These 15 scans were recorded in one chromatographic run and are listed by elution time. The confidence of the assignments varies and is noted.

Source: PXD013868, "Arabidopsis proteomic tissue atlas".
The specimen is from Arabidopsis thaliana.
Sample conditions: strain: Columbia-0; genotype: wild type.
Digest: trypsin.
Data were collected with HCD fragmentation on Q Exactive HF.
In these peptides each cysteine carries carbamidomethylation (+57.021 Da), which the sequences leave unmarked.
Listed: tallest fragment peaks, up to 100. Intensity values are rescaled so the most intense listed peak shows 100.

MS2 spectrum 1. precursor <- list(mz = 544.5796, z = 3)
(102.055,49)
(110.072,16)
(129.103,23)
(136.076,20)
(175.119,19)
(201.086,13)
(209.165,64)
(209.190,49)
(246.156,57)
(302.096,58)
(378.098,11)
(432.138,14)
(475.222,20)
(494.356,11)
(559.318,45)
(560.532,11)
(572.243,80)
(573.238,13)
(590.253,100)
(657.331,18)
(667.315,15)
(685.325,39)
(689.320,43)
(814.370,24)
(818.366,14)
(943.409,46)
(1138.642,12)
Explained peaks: {"y1 +R": 175.119, "y2 +A": 246.156, "y4 +ND": 475.222, "y5 +N[Deamidated]": 590.253, "y6 +V": 689.320, "y7 +E": 818.366, "b5": 572.243, "b6 +I": 685.325, "b7 +E": 814.370, "b8 +E": 943.409, "b6-18": 667.315, "a6": 657.331, "imm E": 102.055}
Hits:
#1 DRDANIEEVN[Deamidated]NDAR (prob. 90%)
#2 DRDANIEEVNN[Deamidated]DAR (prob. 5%)
The doubt is over which residue is modified.
Formula: C63H102N22O29
Matched intensity: 59%
Measured neutral mass: 1630.717 Da
Residues whose order the peaks leave open: D1-N5, N11-D12

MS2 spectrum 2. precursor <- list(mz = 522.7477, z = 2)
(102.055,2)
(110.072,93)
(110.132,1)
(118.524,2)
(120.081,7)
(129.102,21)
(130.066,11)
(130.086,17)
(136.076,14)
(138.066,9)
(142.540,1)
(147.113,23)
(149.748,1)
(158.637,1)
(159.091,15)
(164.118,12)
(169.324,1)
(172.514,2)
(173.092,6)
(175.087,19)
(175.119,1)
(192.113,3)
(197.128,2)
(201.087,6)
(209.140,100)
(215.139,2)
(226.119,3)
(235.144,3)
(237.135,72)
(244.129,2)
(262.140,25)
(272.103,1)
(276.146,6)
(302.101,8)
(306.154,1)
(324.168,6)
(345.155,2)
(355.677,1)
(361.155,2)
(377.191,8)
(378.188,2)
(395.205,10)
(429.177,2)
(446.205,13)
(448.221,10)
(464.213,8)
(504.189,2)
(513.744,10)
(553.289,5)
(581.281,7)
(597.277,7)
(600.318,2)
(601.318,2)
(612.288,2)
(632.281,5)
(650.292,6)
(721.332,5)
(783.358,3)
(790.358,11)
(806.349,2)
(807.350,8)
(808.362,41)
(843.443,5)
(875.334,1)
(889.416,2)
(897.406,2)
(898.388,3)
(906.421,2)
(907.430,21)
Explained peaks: {"y1 +K": 147.113, "y2 +D": 262.140, "y3 +W[Oxidation]": 464.213, "y4 +W": 650.292, "y5 +A": 721.332, "y6 +S": 808.362, "y7 +V": 907.430, "b2 +HV": 237.135, "b3 +S": 324.168, "b4 +A": 395.205, "b5 +W": 581.281, "b6 +W[Oxidation]": 783.358, "b7 +D": 898.388, "y1-18": 129.102, "y1-17": 130.086, "y2-18": 244.129, "y3-18": 446.205, "y4-18": 632.281, "y6-18": 790.358, "y7-18": 889.416, "b3-18": 306.154, "b4-18": 377.191, "a2": 209.140, "a5": 553.289, "precursor-18^2": 513.744, "int SAW": 345.155, "int WW[Oxidation]D": 504.189, "imm H": 110.072, "imm W": 159.091}
Hits:
#1 HVSAWW[Oxidation]DK (prob. 50%)
#2 HVSAW[Oxidation]WDK (prob. 25%)
The doubt is over which residue is modified.
Measured neutral mass: 1043.481 Da

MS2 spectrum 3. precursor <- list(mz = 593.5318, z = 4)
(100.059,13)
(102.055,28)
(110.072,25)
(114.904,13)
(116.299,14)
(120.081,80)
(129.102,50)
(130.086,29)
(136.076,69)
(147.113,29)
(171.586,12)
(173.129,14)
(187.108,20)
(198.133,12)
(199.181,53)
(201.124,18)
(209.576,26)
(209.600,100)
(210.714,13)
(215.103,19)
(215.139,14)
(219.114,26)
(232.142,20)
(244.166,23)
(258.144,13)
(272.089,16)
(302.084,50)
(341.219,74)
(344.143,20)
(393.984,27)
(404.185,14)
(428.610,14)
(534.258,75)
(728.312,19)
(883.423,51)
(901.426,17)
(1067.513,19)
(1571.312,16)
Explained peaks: {"y1 +K": 147.113, "y2 +P": 244.166, "y3 +P": 341.219, "y7": 883.423, "y9 +PS": 1067.513, "y9^2": 534.258, "b7": 901.426, "y1-18": 129.102, "y1-17": 130.086, "a2": 199.181, "int LS-28": 173.129, "int LS": 201.124, "int TL": 215.139, "imm E": 102.055, "imm H": 110.072, "imm F": 120.081}
Hits:
#1 ILCHFETLSSDPSFEEHPPK isolated at M+1 (prob. 90%)
Formula: C106H156N26O34S
Matched intensity: 52%
Measured neutral mass: 2370.098 Da (M+1 peak)
Residues whose order the peaks leave open: I1-T7, L8-D11, P12-S13, F14-H17

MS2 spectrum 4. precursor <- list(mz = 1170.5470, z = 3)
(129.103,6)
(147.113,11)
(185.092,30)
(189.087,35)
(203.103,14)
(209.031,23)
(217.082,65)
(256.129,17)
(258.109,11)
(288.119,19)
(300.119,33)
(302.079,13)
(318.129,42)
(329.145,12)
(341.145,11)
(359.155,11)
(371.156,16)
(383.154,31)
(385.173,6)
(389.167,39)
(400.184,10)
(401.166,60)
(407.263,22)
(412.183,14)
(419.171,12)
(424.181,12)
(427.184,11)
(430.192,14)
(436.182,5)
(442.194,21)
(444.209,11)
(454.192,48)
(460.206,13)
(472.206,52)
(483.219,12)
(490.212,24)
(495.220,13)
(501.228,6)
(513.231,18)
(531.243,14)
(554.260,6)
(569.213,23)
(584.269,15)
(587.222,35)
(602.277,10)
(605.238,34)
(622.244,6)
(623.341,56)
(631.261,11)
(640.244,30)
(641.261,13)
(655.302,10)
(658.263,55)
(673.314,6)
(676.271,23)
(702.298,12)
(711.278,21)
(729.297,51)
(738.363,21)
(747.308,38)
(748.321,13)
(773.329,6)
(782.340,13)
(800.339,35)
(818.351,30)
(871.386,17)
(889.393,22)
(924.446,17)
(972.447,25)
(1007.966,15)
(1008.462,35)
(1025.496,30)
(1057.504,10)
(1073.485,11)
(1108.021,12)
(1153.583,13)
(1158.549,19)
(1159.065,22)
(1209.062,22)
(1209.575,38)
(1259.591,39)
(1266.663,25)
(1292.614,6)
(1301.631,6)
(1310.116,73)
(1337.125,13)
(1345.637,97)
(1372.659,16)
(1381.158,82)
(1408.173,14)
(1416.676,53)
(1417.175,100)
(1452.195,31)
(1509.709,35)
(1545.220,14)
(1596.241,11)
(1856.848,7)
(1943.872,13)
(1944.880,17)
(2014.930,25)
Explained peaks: {"y1 +K": 147.113, "y3 +FI": 407.263, "y5 +SE": 623.341, "y6 +D": 738.363, "y7 +W": 924.446, "y8 +T": 1025.496, "y9 +K": 1153.583, "y10 +L": 1266.663, "y16": 1856.848, "y17 +S": 1943.872, "y17^2": 972.447, "y18 +A": 2014.930, "y18^2": 1007.966, "y19^2 +V": 1057.504, "y20^2 +T": 1108.021, "y21^2 +T": 1158.549, "y22^2 +T": 1209.062, "y23^2 +T": 1259.591, "y24^2 +T": 1310.116, "y25^2 +A": 1345.637, "y26^2 +A": 1381.158, "y27^2 +A": 1416.676, "y28^2 +A": 1452.195, "y29^2 +D": 1509.709, "y30^2 +A": 1545.220, "b2 +SE": 217.082, "b3 +T": 318.129, "b4 +T": 419.171, "b5 +A": 490.212, "b6 +D": 605.238, "b7 +A": 676.271, "b8 +A": 747.308, "b9 +A": 818.351, "b10 +A": 889.393, "y1-18": 129.103, "y8-17": 1008.462, "y25-17^2": 1337.125, "y26-17^2": 1372.659, "y27-17^2": 1408.173, "b3-18": 300.119, "b4-18": 401.166, "b5-18": 472.206, "b6-18": 587.222, "b7-18": 658.263, "b8-18": 729.297, "b9-18": 800.339, "b10-18": 871.386, "b12-18": 1073.485, "a2": 189.087, "int TT-18": 185.092, "int TT": 203.103, "int ADA": 258.109, "int TAD": 288.119, "int ADAA": 329.145, "int TADA": 359.155, "int TTAD": 389.167, "y27^2 M+1": 1417.175, "y17 M+1": 1944.880}
Hits:
#1 SETTADAAAATTTTTVASGSSDEDLKTWDSEFIK isolated at M+2 (prob. 99%)
Formula: C147H231N37O62
Matched intensity: 74%
Taxon: Arabidopsis thaliana
Measured neutral mass: 3508.619 Da (M+2 peak)
Residues whose order the peaks leave open: S1-E2, G19-D24, S30-E31, F32-I33

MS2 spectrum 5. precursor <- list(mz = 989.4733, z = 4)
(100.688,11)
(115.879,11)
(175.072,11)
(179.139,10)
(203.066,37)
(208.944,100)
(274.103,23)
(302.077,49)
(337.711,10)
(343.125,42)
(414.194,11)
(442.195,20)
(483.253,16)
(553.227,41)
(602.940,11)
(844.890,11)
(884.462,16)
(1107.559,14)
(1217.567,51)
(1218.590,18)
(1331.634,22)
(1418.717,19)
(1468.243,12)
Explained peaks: {"y9": 1217.567, "y10 +N": 1331.634, "y23^2": 1418.717, "y24^2 +V": 1468.243, "b2 +SD": 203.066, "b3 +A": 274.103, "b4-18": 343.125, "b5-18": 442.195, "a2": 175.072, "int PEQK": 483.253}
Hits:
#1 SDASVDGSDNAVPEQKPTWEPIVTVNPNFEEYYKK isolated at M+1 (prob. 55%)
Measured neutral mass: 3953.864 Da (M+1 peak)

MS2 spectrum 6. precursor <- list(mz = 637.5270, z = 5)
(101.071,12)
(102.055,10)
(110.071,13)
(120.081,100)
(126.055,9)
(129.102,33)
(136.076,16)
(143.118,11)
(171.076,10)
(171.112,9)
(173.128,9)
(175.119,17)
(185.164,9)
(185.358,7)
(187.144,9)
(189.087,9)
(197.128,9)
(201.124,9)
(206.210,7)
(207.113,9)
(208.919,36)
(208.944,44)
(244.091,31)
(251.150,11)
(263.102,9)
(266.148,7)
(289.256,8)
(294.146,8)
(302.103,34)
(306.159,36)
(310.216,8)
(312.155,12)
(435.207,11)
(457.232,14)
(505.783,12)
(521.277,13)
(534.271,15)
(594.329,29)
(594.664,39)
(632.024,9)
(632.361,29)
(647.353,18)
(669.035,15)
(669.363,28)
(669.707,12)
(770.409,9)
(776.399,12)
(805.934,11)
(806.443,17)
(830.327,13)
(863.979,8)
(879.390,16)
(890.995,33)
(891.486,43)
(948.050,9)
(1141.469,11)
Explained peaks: {"y1 +R": 175.119, "y2 +M": 306.159, "y3 +E": 435.207, "y4 +V": 534.271, "y5 +L": 647.353, "y6 +E": 776.399, "y7^2 +H": 457.232, "y8^2 +K": 521.277, "y12^2": 770.409, "y13^2 +A": 805.934, "y15^2 +GL": 890.995, "y15^3": 594.329, "y16^3 +I": 632.024, "b3-18": 312.155, "b8-18": 879.390, "b10-18": 1141.469, "a1": 102.055, "a2": 189.087, "int IG-28": 143.118, "int IG": 171.112, "int SI-28": 173.128, "int SI": 201.124, "int DQ": 244.091, "int LH": 251.150, "int FD": 263.102, "imm Q": 101.071, "imm H": 110.071, "imm F": 120.081, "y15^3 M+1": 594.664, "y16^3 M+1": 632.361, "y13^2 M+1": 806.443}
Hits:
#1 ESIDLHDSFDQIGLAQKIEKHELVEMR isolated at M+3 (prob. 90%)
Formula: C138H222N38O46S
Matched intensity: 59%
Measured neutral mass: 3182.599 Da (M+3 peak)
Residues whose order the peaks leave open: E1-Q11, G13-L14, Q16-E19

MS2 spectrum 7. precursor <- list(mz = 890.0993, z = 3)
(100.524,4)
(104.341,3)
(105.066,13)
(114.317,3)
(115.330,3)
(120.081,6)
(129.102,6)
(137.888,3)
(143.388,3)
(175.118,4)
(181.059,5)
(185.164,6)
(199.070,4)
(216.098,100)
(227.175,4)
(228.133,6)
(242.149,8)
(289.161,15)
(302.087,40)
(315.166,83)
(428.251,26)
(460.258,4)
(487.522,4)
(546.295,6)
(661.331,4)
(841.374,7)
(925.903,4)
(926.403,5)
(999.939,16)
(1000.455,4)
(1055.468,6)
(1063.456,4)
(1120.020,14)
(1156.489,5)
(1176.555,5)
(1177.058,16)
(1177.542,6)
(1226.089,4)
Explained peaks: {"y1 +R": 175.118, "y2 +N": 289.161, "y4 +KE": 546.295, "y5 +D": 661.331, "y15^2": 925.903, "y17^2 +QF": 1063.456, "y18^2 +I": 1120.020, "y19^2 +I": 1176.555, "y20^2 +V": 1226.089, "b2 +SQ": 216.098, "b3 +V": 315.166, "b4 +I": 428.251, "b2-17": 199.070, "int II": 227.175, "int QV": 228.133, "int IQ": 242.149, "int IQFA": 460.258, "imm F": 120.081, "y15^2 M+1": 926.403, "y19^2 M+1": 1177.058}
Hits:
#1 SQVIIQFAVNQFEEENEDKENR isolated at M+2 (prob. 90%)
Formula: C114H176N32O42
Matched intensity: 70%
Taxon: Arabidopsis thaliana
Measured neutral mass: 2667.276 Da (M+2 peak)
Residues whose order the peaks leave open: S1-Q2, Q6-F7, A8-E17, K19-E20

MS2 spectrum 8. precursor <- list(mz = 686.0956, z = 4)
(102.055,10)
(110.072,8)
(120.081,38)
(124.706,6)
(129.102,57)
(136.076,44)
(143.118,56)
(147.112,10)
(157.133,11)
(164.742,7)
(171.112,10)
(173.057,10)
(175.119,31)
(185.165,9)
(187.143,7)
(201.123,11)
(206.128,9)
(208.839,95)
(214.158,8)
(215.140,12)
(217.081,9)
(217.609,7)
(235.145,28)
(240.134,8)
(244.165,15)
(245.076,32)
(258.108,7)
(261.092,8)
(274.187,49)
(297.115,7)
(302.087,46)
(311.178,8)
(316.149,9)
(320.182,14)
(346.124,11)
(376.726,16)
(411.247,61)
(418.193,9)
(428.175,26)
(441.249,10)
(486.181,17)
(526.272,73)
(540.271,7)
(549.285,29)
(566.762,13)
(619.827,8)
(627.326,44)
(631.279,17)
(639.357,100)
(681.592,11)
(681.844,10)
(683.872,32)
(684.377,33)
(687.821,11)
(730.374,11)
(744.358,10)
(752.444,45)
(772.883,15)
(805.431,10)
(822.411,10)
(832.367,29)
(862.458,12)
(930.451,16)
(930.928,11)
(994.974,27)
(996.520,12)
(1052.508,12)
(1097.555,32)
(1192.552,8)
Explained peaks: {"y1 +R": 175.119, "y2 +V": 274.187, "y3 +H": 411.247, "y3^2": 206.128, "y4 +D": 526.272, "y5 +I": 639.357, "y5^2": 320.182, "y6 +L": 752.444, "y6^2": 376.726, "y7^2 +E": 441.249, "y8 +D": 996.520, "y9 +T": 1097.555, "y9^2": 549.285, "y11^2 +GV": 627.326, "y12^2 +L": 683.872, "y15^2 +DEI": 862.458, "b2 +N[Deamidated]G": 173.057, "b8": 832.367, "b11^2 +GKD": 566.762, "b12^2 +E": 631.279, "b13^2 +I": 687.821, "b14^2 +L": 744.358, "b15^2 +G": 772.883, "b16^2 +V": 822.411, "b18^2 +TD": 930.451, "b19^2 +E": 994.974, "y5-18^2": 311.178, "y9-18^2": 540.271, "b5-18": 428.175, "precursor-17^4": 681.592, "int LG-28": 143.118, "int LG": 171.112, "int VT": 201.123, "int TD": 217.081, "int DE": 245.076, "int VTD": 316.149, "int TDE": 346.124, "imm E": 102.055, "imm H": 110.072, "precursor-17^4 M+1": 681.844, "y12^2 M+1": 684.377}
Hits:
#1 N[Deamidated]GSSVKEEGKDEILGVTDELIDHVR isolated at M+1 (prob. 90%)
Formula: C115H190N32O45
Matched intensity: 66%
Measured neutral mass: 2740.353 Da (M+1 peak)
Residues whose order the peaks leave open: N1-G2, S3-E8, G9-K10

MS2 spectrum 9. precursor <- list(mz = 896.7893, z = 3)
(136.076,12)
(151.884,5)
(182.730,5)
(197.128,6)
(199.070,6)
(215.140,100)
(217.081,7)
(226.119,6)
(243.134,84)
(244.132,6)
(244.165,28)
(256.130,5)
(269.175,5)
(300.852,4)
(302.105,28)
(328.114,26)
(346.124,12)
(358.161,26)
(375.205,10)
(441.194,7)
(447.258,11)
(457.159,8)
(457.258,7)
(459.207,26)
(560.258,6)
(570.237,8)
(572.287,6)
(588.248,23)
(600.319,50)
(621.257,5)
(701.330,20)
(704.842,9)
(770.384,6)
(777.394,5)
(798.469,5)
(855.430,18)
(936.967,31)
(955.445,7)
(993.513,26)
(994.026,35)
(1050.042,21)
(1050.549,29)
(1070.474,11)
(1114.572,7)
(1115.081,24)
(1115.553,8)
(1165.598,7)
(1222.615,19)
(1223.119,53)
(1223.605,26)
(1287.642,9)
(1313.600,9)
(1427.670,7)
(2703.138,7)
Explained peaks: {"y2 +PK": 244.165, "y3 +M": 375.205, "y5 +PQ": 600.319, "y8 +MSH": 955.445, "y9 +D": 1070.474, "y11 +DK": 1313.600, "y13^2 +LI": 770.384, "y15^2 +GI": 855.430, "y16^2 +Y": 936.967, "y17^2 +I": 993.513, "y18^2 +L": 1050.042, "y19^2 +E": 1114.572, "y21^2 +DT": 1222.615, "b2 +LE": 243.134, "b3 +D": 358.161, "b4 +T": 459.207, "b5 +E": 588.248, "b6 +L": 701.330, "y12-18^2": 704.842, "b4-18": 441.194, "b5-18": 570.237, "a2": 215.140, "a5": 560.258, "int DT-18": 199.070, "int DT": 217.081, "int PQ": 226.119, "int EDT-18": 328.114, "int EDT": 346.124, "int LIYG": 447.258, "imm Y": 136.076, "y18^2 M+1": 1050.549, "y19^2 M+1": 1115.081, "y21^2 M+1": 1223.119}
Hits:
#1 LEDTELIYGILIDKDMSHPQMPK isolated at M+2 (prob. 99%)
Formula: C119H192N28O38S2
Matched intensity: 79%
Measured neutral mass: 2687.346 Da (M+2 peak)
Residues whose order the peaks leave open: L1-E2, G9-I10, D13-K14, M16-H18, P19-Q20, P22-K23

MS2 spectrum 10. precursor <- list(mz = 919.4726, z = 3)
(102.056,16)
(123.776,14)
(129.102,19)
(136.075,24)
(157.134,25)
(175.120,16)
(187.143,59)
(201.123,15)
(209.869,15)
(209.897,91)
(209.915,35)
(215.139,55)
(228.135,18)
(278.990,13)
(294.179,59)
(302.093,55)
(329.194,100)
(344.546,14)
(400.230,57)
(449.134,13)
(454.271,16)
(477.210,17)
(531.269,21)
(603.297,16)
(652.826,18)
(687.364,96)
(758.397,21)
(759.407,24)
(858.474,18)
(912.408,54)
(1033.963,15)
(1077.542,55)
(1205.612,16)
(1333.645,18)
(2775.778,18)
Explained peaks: {"y1 +R": 175.120, "y3 +PG": 329.194, "y4 +A": 400.230, "y5 +M": 531.269, "y7 +GV": 687.364, "y8 +A": 758.397, "y11 +GYV": 1077.542, "y12 +Q": 1205.612, "y12^2": 603.297, "y13 +Q": 1333.645, "b7": 912.408, "b11-18^2": 652.826, "int TL-28": 187.143, "int TV": 201.123, "int TL": 215.139, "int LN": 228.135, "int QQGY": 477.210, "imm E": 102.056, "imm Y": 136.075, "y8 M+1": 759.407}
Hits:
#1 HWMTLNEPLTVVQQGYVAGVMAPGR isolated at M+2 (prob. 90%)
Formula: C123H192N34O34S2
Matched intensity: 63%
Measured neutral mass: 2755.396 Da (M+2 peak)
Residues whose order the peaks leave open: H1-E7, P8-V12, G15-V17, G19-V20, P23-G24

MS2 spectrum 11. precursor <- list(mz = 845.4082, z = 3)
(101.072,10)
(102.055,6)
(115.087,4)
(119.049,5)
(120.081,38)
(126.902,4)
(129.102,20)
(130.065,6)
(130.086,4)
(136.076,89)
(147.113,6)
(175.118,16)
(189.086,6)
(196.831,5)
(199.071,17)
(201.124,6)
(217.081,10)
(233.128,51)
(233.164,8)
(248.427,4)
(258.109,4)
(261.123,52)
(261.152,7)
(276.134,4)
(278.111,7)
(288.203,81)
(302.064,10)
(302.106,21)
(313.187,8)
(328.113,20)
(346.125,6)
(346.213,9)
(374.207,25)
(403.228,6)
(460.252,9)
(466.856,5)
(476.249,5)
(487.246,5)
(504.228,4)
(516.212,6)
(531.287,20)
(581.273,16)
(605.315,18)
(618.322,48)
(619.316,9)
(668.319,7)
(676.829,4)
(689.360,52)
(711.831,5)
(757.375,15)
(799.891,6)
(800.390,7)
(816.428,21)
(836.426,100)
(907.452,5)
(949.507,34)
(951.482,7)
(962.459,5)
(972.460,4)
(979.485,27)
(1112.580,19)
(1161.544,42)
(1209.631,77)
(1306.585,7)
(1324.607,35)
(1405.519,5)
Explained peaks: {"y1 +R": 175.118, "y2 +L": 288.203, "y3 +D": 403.228, "y4 +G": 460.252, "y5 +A": 531.287, "y6 +S": 618.322, "y7 +A": 689.360, "y8 +F": 836.426, "y9 +I": 949.507, "y10 +Y": 1112.580, "y11 +P": 1209.631, "y11^2": 605.315, "b2 +DT": 217.081, "b3 +E": 346.125, "b7": 757.375, "b10 +FQE": 1161.544, "b10^2": 581.273, "b11 +Y": 1324.607, "b2-18": 199.071, "b3-18": 328.113, "b11-18": 1306.585, "a2": 189.086, "int YP-28": 233.128, "int QE": 258.109, "int YP": 261.123, "int FQ": 276.134, "int PSK": 313.187, "int PYI": 374.207, "imm Q": 101.072, "imm E": 102.055, "imm F": 120.081, "imm Y": 136.076}
Hits:
#1 DTEPSKVFQEYPYIFASAGDLR isolated at M+1 (prob. 90%)
Formula: C116H169N27O37
Matched intensity: 78%
Measured neutral mass: 2533.203 Da (M+1 peak)
Residues whose order the peaks leave open: D1-T2, P4-V7, F8-E10

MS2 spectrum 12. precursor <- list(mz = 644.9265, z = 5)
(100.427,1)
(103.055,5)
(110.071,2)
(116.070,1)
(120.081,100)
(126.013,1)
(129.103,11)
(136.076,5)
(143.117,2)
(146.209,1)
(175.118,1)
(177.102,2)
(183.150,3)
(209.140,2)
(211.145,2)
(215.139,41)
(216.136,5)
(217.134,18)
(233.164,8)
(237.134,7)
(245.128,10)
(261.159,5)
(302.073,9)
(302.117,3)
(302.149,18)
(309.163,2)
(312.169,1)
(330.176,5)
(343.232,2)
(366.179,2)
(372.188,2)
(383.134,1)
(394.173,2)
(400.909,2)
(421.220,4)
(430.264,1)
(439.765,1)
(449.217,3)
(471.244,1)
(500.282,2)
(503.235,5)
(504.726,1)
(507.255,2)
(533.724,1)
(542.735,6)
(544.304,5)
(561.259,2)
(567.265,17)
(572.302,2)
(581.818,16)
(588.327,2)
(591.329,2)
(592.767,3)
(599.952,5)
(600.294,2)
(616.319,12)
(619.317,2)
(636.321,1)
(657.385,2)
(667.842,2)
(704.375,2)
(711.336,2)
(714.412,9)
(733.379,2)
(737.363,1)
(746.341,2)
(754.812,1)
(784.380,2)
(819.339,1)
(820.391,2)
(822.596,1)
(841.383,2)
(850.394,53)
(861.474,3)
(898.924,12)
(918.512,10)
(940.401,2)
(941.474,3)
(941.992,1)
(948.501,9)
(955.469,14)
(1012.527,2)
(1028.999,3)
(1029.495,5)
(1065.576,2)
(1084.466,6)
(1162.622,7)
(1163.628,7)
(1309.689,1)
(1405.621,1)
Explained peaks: {"y2 +PV": 215.139, "y3 +K": 343.232, "y4 +S": 430.264, "y5 +N": 544.304, "y6 +L": 657.385, "y7 +G": 714.412, "y8 +F": 861.474, "y9 +G": 918.512, "y10 +F": 1065.576, "y11 +P": 1162.622, "y11^2": 581.818, "y12 +F": 1309.689, "b2 +HV": 237.134, "b3 +E": 366.179, "b4 +H": 503.235, "b5 +L": 616.319, "b8 +PLD": 941.474, "b8^2": 471.244, "b9 +A": 1012.527, "b12^2 +HAN": 667.842, "b13^2 +S": 711.336, "b15^2 +YD": 850.394, "b15^3": 567.265, "b16^2 +P": 898.924, "b17^2 +L": 955.469, "b18^2 +F": 1028.999, "b14-17^2": 784.380, "b15-18^2": 841.383, "a2": 209.140, "a5": 588.327, "int LP-28": 183.150, "int LP": 211.145, "int FP-28": 217.134, "int LF-28": 233.164, "int FP": 245.128, "int LF": 261.159, "int PFG": 302.149, "int NSK": 330.176, "int GLNS": 372.188, "int FPFG": 449.217, "imm H": 110.071, "imm F": 120.081, "imm Y": 136.076, "b18^2 M+1": 1029.495, "y11 M+1": 1163.628}
Hits:
#1 HVEHLPLDAHANSYDPLFPFGFGLNSKPV isolated at M+2 (prob. 99%)
Formula: C151H216N38O41
Matched intensity: 79%
Measured neutral mass: 3219.596 Da (M+2 peak)
Residues whose order the peaks leave open: H1-V2, P6-D8, H10-N12, Y14-D15, P28-V29

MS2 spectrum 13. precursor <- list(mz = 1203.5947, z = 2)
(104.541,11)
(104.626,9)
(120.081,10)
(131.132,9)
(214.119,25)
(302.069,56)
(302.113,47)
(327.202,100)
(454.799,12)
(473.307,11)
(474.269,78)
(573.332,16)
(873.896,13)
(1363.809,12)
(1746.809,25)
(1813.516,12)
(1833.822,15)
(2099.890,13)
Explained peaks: {"y16": 1746.809, "y16^2": 873.896, "y17 +S": 1833.822, "b2 +[Carbamyl]-GI": 214.119, "b3 +L": 327.202, "b4 +F": 474.269, "b5 +V": 573.332, "int ILFV": 473.307, "imm F": 120.081}
Hits:
#1 [Carbamyl]-GILFVSPGLDSYDGMIIGEHSR (prob. 40%)
Measured neutral mass: 2405.175 Da

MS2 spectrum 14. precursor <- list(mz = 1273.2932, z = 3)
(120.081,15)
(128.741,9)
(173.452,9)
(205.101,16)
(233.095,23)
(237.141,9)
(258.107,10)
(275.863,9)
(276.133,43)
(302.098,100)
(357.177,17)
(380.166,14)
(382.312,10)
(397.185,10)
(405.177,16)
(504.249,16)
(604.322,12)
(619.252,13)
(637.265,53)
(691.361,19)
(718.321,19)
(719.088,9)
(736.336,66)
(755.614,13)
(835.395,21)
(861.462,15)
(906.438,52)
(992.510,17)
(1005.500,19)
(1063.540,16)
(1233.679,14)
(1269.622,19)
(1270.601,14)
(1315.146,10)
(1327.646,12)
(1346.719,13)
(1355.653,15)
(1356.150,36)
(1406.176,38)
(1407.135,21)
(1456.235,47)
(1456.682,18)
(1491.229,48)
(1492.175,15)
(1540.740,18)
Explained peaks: {"y6": 604.322, "y7 +S": 691.361, "y9 +GI": 861.462, "y10 +M": 992.510, "y11 +A": 1063.540, "y14 +IGL": 1346.719, "y26^2": 1269.622, "y28^2 +GD": 1355.653, "y29^2 +T": 1406.176, "y31^2 +AV": 1491.229, "y32^2 +V": 1540.740, "b2 +TM": 233.095, "b3 +F": 380.166, "b5 +QE": 637.265, "b6 +V": 736.336, "b7 +V": 835.395, "b8 +A": 906.438, "b9 +V": 1005.500, "b5-18": 619.252, "b6-18": 718.321, "a2": 205.101, "int QE": 258.107, "int FQ": 276.133, "int QEV": 357.177, "int FQE": 405.177, "imm F": 120.081, "y28^2 M+1": 1356.150}
Hits:
#1 TMFQEVVAVTGDGTNDAPALHEADIGLAMGISGTEVAK isolated at M+2 (prob. 90%)
Formula: C163H263N43O58S2
Matched intensity: 66%
Taxon: Arabidopsis thaliana
Measured neutral mass: 3816.858 Da (M+2 peak)
Residues whose order the peaks leave open: T1-M2, Q4-E5, G11-D12, G13-D24, I25-L27, G30-I31, G33-K38

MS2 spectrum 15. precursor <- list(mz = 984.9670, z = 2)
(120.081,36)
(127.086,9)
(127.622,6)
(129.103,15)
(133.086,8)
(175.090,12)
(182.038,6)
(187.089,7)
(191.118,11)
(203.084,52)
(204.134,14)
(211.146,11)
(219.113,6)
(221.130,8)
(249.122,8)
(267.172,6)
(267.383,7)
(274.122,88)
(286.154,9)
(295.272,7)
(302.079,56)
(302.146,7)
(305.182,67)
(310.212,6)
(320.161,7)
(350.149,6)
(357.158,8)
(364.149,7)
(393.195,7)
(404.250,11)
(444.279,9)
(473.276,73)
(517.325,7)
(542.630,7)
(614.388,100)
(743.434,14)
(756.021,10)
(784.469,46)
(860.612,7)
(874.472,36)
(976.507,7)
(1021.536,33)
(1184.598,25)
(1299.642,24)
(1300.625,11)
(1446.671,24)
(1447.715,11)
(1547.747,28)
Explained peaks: {"y2 +GK": 204.134, "y3 +T": 305.182, "y4 +V": 404.250, "y6 +PL": 614.388, "y7 +E": 743.434, "y8 +M": 874.472, "y9 +F": 1021.536, "y10 +Y": 1184.598, "y11 +D": 1299.642, "y13 +TF": 1547.747, "b2 +AM": 203.084, "b3 +A": 274.122, "y1-18": 129.103, "a2": 175.090, "int AF-28": 191.118, "int PL": 211.146, "int AF": 219.113, "int FT-28": 221.130, "int FT": 249.122, "int PLV": 310.212, "int AFT": 320.161, "int TFD": 364.149, "imm F": 120.081}
Hits:
#1 AMAFTFDYFMEPLVTGK isolated at M+1 (prob. 99%)
Formula: C93H134N18O25S2
Matched intensity: 63%
Measured neutral mass: 1967.919 Da (M+1 peak)
Residues whose order the peaks leave open: A1-M2, T5-F6, P12-L13, G16-K17